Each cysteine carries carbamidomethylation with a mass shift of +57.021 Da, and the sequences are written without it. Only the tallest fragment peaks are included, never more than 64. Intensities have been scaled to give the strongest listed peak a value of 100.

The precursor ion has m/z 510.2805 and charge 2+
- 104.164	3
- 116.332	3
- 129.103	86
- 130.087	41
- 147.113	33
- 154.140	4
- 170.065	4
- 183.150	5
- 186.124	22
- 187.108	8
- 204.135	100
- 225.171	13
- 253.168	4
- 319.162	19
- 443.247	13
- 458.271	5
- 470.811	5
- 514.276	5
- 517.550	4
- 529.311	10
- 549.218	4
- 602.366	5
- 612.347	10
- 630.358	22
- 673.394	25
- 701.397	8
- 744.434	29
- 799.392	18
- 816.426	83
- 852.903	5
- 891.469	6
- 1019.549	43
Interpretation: RLTSATADGK (prob. 99%)
Formula: C41H74N14O16
Theoretical neutral mass: 1018.5407 Da
Order not fixed by the main ion series: R1-S4
What each peak is:
- 104.164	3 = unassigned
- 116.332	3 = unassigned
- 129.103	86 = y1-18
- 130.087	41 = y1-17
- 147.113	33 = y1
- 154.140	4 = unassigned
- 170.065	4 = unassigned
- 183.150	5 = unassigned
- 186.124	22 = y2-18
- 187.108	8 = y2-17
- 204.135	100 = y2
- 225.171	13 = unassigned
- 253.168	4 = b2-17
- 319.162	19 = y3
- 443.247	13 = unassigned
- 458.271	5 = b4
- 470.811	5 = unassigned
- 514.276	5 = unassigned
- 517.550	4 = unassigned
- 529.311	10 = b5
- 549.218	4 = unassigned
- 602.366	5 = a6
- 612.347	10 = b6-18
- 630.358	22 = b6
- 673.394	25 = unassigned
- 701.397	8 = b7
- 744.434	29 = unassigned
- 799.392	18 = b8-17
- 816.426	83 = b8
- 852.903	5 = unassigned
- 891.469	6 = unassigned
- 1019.549	43 = p

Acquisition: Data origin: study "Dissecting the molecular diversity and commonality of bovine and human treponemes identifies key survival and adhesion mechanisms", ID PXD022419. Sample conditions: organism: Treponema sp. T19; material: cell pellet. Cleavage enzyme: trypsin. The peptides were measured on Q Exactive.